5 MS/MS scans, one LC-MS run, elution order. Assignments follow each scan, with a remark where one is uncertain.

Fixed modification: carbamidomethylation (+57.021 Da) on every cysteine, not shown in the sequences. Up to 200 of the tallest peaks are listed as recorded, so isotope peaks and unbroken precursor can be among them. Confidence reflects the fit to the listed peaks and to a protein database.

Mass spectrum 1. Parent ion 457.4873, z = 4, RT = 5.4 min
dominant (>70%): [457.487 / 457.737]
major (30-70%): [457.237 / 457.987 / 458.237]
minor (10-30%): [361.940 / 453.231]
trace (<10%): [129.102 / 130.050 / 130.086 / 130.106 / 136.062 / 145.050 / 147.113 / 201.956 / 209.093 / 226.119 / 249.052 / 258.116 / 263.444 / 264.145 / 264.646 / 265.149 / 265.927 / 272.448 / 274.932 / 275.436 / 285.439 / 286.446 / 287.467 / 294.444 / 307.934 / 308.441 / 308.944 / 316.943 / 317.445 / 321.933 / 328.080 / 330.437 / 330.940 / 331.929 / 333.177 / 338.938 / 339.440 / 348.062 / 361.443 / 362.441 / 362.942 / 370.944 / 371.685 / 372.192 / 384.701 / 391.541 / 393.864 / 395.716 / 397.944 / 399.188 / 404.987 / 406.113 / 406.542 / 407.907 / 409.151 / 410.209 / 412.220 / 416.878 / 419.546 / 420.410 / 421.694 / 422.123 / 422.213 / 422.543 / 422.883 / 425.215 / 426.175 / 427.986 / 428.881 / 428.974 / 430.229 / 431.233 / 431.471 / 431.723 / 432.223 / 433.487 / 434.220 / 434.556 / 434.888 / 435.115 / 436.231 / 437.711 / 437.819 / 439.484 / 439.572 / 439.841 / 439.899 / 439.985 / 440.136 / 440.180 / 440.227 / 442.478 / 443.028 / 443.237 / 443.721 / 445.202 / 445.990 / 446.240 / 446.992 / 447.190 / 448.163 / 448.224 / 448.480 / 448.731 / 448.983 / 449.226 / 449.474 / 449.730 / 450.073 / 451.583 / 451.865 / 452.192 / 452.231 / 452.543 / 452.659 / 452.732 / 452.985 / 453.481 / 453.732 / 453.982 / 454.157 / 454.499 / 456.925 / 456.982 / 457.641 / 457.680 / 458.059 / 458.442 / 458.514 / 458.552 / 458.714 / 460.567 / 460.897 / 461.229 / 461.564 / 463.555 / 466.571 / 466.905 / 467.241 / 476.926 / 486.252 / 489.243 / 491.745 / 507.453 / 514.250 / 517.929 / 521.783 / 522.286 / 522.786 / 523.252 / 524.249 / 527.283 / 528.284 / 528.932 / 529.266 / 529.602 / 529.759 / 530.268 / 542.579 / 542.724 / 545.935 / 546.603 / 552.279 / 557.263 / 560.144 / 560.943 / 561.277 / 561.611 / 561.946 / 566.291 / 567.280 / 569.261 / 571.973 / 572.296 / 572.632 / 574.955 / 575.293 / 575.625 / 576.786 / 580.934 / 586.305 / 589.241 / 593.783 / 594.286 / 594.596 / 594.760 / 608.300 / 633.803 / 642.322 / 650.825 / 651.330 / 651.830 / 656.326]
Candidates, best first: {"NKEREKEKEEPPGEK": "80%"}
Neutral mass: 1825.920 Da
Fragment ions:
147.11	y1 +K
333.18	y3 +GE
430.23	y4 +P
527.28	y5 +P
264.15	y5^2
656.33	y6 +E
528.93	y13^3
428.97	y14^4 +K
521.78	b8^2
586.31	b9^2 +E
650.83	b10^2 +E
434.22	b10^3
466.57	b11^3 +P
517.93	b13^3 +PG
560.94	b14^3 +E
129.10	y1-H2O
130.09	y1-NH3
412.22	y4-H2O
448.22	y8-H2O^2
226.12	b2-NH3
384.70	b6-NH3^2
448.73	b7-H2O^2
449.23	b7-NH3^2
452.99	precursor-H2O^4
453.23	precursor-NH3^4
457.49	precursor^4
130.11	y1-H2O isotope
264.65	y5^2 isotope
431.23	y4 isotope
434.56	b10^3 isotope
434.89	b10^3 2nd isotope
449.73	b7-NH3^2 isotope
453.48	precursor-NH3^4 isotope
453.73	precursor-NH3^4 2nd isotope
453.98	precursor-NH3^4 3rd isotope
457.74	precursor^4 isotope
457.99	precursor^4 2nd isotope
458.24	precursor^4 3rd isotope
466.91	b11^3 isotope
467.24	b11^3 2nd isotope
528.28	y5 isotope
529.27	y13^3 isotope
529.60	y13^3 2nd isotope
651.33	b10^2 isotope
651.83	b10^2 2nd isotope

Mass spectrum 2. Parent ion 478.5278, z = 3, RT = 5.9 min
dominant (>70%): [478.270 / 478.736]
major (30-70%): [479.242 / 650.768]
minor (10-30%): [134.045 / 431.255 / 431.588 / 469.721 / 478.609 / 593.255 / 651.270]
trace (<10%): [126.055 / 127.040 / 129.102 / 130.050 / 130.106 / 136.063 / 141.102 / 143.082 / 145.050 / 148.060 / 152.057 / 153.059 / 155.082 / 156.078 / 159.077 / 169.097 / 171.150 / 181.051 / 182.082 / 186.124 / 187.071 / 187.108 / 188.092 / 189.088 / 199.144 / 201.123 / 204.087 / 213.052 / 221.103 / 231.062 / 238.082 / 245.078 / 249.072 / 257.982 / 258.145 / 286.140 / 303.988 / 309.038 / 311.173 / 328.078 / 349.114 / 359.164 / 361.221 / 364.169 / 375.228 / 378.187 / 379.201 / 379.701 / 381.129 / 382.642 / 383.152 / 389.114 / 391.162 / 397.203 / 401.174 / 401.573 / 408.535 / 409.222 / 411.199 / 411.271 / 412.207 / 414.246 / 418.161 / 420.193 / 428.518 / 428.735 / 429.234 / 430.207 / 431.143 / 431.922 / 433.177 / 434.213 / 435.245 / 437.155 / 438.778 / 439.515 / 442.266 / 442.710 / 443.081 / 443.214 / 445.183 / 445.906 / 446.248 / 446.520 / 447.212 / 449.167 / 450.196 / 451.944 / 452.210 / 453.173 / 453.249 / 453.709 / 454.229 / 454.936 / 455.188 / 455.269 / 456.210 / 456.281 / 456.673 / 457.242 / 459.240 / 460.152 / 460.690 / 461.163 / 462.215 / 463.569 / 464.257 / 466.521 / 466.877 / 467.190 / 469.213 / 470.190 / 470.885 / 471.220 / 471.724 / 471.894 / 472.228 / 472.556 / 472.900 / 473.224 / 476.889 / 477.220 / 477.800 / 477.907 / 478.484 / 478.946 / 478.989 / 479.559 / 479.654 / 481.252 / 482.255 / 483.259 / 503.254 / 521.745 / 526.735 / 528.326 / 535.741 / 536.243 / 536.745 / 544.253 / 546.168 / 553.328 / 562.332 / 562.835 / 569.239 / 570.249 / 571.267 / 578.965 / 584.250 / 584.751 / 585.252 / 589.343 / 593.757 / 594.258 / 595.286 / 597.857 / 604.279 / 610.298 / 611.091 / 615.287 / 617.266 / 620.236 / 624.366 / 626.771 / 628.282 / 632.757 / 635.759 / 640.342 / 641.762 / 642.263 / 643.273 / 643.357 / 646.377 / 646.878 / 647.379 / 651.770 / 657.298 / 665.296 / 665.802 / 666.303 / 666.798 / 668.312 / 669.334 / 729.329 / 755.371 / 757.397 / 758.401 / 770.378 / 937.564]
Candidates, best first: {"KREPEDEGEDDD": "98%"}
Mass error: +1.8 ppm; Matched intensity: 20%; Neutral mass: 1432.562 Da; Stretches of unproven order: K1-E3, P4-E5
Fragment ions:
134.05	y1 +D
249.07	y2 +D
414.25	b3 +KRE
640.34	b5 +PE
755.37	b6 +D
378.19	b6^2
442.71	b7^2 +E
471.22	b8^2 +G
535.74	b9^2 +E
593.26	b10^2 +D
650.77	b11^2 +D
231.06	y2-H2O
462.22	b8-H2O^2
526.74	b9-H2O^2
584.25	b10-H2O^2
641.76	b11-H2O^2
431.14	int(EDEG)
443.21	b7^2 isotope
471.72	b8^2 isotope
536.24	b9^2 isotope
536.75	b9^2 2nd isotope
584.75	b10-H2O^2 isotope
585.25	b10-H2O^2 2nd isotope
593.76	b10^2 isotope
594.26	b10^2 2nd isotope
642.26	b11-H2O^2 isotope
651.27	b11^2 isotope
651.77	b11^2 2nd isotope

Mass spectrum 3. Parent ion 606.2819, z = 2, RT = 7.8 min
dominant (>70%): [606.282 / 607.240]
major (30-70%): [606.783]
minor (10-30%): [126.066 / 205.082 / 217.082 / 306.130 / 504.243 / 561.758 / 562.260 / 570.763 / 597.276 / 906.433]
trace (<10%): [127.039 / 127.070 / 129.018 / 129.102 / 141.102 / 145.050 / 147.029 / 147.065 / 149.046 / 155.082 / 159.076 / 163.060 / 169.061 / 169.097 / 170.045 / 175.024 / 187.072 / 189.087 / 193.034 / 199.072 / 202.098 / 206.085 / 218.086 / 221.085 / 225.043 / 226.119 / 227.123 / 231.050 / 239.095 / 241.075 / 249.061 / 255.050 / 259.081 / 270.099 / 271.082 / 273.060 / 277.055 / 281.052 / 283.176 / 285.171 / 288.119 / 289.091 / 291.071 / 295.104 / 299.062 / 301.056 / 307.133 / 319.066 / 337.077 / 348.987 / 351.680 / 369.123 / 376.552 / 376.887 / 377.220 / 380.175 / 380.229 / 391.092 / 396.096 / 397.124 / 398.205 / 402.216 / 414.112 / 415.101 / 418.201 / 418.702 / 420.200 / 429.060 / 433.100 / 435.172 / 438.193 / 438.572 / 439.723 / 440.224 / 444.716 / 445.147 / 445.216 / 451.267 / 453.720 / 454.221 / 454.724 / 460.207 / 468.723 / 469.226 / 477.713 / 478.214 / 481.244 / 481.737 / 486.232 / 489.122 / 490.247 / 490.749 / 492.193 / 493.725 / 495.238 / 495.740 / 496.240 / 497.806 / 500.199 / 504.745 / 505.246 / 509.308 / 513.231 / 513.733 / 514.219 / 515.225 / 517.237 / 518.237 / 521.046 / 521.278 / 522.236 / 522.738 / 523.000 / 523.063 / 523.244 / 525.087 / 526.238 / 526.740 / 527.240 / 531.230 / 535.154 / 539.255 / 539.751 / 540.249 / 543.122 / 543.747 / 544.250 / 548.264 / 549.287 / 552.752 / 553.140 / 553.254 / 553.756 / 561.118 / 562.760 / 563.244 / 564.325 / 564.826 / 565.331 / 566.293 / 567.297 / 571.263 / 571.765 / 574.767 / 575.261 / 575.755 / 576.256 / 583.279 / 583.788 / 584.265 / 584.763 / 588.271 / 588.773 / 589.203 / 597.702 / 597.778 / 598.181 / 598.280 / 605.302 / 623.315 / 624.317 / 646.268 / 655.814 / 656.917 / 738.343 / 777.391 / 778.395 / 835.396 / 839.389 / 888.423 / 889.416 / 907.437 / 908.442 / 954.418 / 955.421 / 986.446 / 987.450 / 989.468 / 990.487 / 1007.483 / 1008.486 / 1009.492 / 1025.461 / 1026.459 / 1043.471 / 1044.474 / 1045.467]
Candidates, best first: {"APGPKDGPGETDA": "99%"}
Mass error: +2.2 ppm; Matched intensity: 62%; Neutral mass: 1210.549 Da; Stretches of unproven order: P4-K5
Fragment ions:
205.08	y2 +DA
306.13	y3 +T
435.17	y4 +E
492.19	y5 +G
646.27	y7 +GP
986.45	y10 +PKD
493.73	y10^2
1043.47	y11 +G
522.24	y11^2
570.76	y12^2 +P
169.10	b2 +AP
226.12	b3 +G
451.27	b5 +PK
566.29	b6 +D
623.32	b7 +G
777.39	b9 +PG
906.43	b10 +E
453.72	b10^2
1007.48	b11 +T
504.24	b11^2
561.76	b12^2 +D
187.07	y2-H2O
288.12	y3-H2O
1025.46	y11-H2O
513.23	y11-H2O^2
351.68	b8-H2O^2
888.42	b10-H2O
444.72	b10-H2O^2
989.47	b11-H2O
495.24	b11-H2O^2
552.75	b12-H2O^2
141.10	a2
597.28	precursor-H2O^2
606.28	precursor^2
155.08	int(PG)
189.09	int(TD-CO)
199.07	int(TD-H2O)
217.08	int(TD)
283.18	int(GPK)
380.23	int(PGPK)
398.21	int(GPKD)
500.20	int(PGETD)
206.09	y2 isotope
218.09	int(TD) isotope
227.12	b3 isotope
307.13	y3 isotope
445.22	b10-H2O^2 isotope
454.22	b10^2 isotope
454.72	b10^2 2nd isotope
495.74	b11-H2O^2 isotope
496.24	b11-H2O^2 2nd isotope
504.75	b11^2 isotope
505.25	b11^2 2nd isotope
513.73	y11-H2O^2 isotope
522.74	y11^2 isotope
523.24	y11^2 2nd isotope
553.25	b12-H2O^2 isotope
553.76	b12-H2O^2 2nd isotope
562.26	b12^2 isotope
562.76	b12^2 2nd isotope
567.30	b6 isotope
571.26	y12^2 isotope
571.77	y12^2 2nd isotope
597.78	precursor-H2O^2 isotope
598.28	precursor-H2O^2 2nd isotope
606.78	precursor^2 isotope
624.32	b7 isotope
778.40	b9 isotope
907.44	b10 isotope
908.44	b10 2nd isotope
987.45	y10 isotope
1008.49	b11 isotope
1009.49	b11 2nd isotope
1026.46	y11-H2O isotope
1044.47	y11 isotope

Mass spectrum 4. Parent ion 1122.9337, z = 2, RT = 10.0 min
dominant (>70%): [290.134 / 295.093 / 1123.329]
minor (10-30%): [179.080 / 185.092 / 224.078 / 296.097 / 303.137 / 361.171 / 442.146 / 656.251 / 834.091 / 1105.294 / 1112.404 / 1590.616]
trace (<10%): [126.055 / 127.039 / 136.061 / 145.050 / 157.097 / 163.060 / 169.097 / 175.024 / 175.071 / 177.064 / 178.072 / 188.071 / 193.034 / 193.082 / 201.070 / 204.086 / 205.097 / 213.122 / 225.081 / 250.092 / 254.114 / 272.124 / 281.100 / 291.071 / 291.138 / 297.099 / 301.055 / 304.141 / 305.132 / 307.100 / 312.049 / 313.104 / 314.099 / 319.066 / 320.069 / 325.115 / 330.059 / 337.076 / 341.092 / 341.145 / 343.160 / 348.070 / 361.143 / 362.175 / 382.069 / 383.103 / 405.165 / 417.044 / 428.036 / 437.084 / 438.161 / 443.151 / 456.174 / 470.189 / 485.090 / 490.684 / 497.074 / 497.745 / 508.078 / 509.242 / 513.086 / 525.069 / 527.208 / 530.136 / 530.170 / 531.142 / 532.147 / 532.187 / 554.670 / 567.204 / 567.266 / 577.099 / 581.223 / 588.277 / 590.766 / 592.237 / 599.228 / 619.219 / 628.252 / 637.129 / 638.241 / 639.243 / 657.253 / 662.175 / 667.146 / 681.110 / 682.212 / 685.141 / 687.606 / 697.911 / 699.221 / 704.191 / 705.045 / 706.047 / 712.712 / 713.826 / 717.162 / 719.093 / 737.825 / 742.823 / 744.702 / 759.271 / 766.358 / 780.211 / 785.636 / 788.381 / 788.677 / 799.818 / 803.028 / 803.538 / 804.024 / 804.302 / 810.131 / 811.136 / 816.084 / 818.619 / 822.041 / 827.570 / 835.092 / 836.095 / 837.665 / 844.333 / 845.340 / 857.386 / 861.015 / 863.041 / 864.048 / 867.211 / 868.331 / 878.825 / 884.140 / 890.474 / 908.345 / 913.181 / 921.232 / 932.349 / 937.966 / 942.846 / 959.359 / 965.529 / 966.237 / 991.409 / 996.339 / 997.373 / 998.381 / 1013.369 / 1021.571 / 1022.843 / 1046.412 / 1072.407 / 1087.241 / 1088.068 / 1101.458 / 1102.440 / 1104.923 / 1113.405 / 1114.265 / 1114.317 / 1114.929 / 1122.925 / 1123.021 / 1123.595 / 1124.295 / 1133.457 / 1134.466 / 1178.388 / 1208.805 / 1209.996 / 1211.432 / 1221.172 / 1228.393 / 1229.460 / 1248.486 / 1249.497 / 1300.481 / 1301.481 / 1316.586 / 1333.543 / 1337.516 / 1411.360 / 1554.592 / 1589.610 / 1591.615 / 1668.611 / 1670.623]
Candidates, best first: {"GPGEDAEPDEDPQSEDSEAPSS": "99%"}
Mass error: +3.0 ppm; Matched intensity: 28%; Neutral mass: 2243.853 Da; Stretches of unproven order: G1-E4, P8-D9, P12-Q13, S14-D16, S17-E18
Fragment ions:
193.08	y2 +SS
290.13	y3 +P
361.17	y4 +A
908.35	y9
1133.46	y11 +PQ
1248.49	y12 +D
1589.61	y15 +PDE
341.15	b4
456.17	b5 +D
527.21	b6 +A
656.25	b7 +E
868.33	b9 +PD
997.37	b10 +E
1112.40	b11 +D
1337.52	b13 +PQ
1668.61	b16 +SED
175.07	y2-H2O
272.12	y3-H2O
343.16	y4-H2O
438.16	b5-H2O
638.24	b7-H2O
628.25	a7
1122.93	precursor^2
470.19	int(EDPQ)
599.23	int(PGEDAE)
291.14	y3 isotope
362.18	y4 isotope
639.24	b7-H2O isotope
657.25	b7 isotope
998.38	b10 isotope
1113.41	b11 isotope
1134.47	y11 isotope
1249.50	y12 isotope
1590.62	y15 isotope
1591.62	y15 2nd isotope

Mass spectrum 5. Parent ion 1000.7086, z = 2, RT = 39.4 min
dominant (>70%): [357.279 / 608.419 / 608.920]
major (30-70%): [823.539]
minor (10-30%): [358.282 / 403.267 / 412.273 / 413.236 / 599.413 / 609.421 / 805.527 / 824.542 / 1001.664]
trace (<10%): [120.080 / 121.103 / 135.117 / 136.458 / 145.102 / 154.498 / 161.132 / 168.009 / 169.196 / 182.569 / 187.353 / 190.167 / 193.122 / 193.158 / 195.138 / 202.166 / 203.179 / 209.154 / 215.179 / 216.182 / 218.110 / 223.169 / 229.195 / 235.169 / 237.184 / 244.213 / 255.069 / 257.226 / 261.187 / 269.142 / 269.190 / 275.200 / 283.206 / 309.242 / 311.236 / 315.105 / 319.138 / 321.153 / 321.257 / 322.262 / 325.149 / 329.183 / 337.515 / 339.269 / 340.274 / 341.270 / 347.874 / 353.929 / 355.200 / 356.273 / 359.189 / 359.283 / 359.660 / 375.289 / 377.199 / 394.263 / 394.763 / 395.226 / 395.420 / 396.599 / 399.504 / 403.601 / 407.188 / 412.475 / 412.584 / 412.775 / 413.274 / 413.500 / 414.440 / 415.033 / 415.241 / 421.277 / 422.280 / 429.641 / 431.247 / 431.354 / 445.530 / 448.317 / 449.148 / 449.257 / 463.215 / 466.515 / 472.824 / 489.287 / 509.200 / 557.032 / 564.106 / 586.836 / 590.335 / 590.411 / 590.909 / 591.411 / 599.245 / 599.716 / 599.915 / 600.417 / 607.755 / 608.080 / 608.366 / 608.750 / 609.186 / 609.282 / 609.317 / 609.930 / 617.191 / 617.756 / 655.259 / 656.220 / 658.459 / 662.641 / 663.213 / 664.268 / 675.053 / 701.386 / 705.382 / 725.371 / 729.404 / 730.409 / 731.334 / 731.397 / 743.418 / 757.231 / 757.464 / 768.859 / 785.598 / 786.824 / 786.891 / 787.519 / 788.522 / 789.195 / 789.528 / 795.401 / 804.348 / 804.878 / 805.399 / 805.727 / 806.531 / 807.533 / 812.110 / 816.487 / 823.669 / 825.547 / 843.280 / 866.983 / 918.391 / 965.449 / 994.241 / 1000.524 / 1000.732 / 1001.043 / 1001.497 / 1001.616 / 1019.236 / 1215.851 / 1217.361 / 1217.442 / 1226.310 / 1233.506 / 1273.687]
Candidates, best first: none found
Neutral mass: 1999.403 Da

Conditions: Sample species: Homo sapiens. Conditions of this sample: strain: A375; material: melanoma cells; genotype: wild type; extract: MHC class I immunopeptides (mild acid elution); method: Orbitrap Astral, data dependent acquisition. The peptides were not produced by a protease digestion step. Fragmentation type: HCD.